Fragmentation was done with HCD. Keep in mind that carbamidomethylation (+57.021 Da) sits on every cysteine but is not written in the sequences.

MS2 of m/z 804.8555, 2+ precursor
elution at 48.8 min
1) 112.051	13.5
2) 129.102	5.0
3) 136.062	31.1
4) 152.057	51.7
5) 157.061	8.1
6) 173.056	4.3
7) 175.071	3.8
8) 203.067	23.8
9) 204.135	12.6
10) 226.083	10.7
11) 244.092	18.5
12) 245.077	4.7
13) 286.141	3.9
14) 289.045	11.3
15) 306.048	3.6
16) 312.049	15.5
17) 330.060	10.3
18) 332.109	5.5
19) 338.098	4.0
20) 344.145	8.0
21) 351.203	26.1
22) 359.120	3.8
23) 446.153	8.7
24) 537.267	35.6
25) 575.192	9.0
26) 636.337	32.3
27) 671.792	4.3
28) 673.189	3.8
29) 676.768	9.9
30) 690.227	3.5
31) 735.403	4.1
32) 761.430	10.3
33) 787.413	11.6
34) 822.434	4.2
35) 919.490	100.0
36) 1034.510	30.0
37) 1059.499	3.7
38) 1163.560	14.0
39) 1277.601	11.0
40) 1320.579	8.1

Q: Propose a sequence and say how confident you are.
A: SDENEDPSVVGEFKG (prob. 99%)

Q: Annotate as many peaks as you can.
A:
175.071: a2
203.067: b2
204.135: y2
226.083: internal EN-H2O
244.092: internal EN
245.077: internal DE
286.141: internal VGE
332.109: b3
351.203: y3
359.120: internal DEN
446.153: b4
537.267: y5
575.192: b5
636.337: y6
673.189: b6-NH3
690.227: b6
735.403: y7
822.434: y8
919.490: y9
1034.510: y10
1163.560: y11
1277.601: y12

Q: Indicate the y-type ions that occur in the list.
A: y2, y3, y5, y6, y7, y8, y9, y10, y11 and y12.

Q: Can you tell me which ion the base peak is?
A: The signal at m/z 919.490 corresponds to y9, namely the last 9 residues (PSVVGEFKG), charge 1+.

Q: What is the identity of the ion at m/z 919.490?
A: What appears at m/z 919.490 is y9, namely the last 9 residues (PSVVGEFKG), charge 1+.

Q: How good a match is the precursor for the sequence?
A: Calculated m/z: 804.8548; error: +0.8 ppm.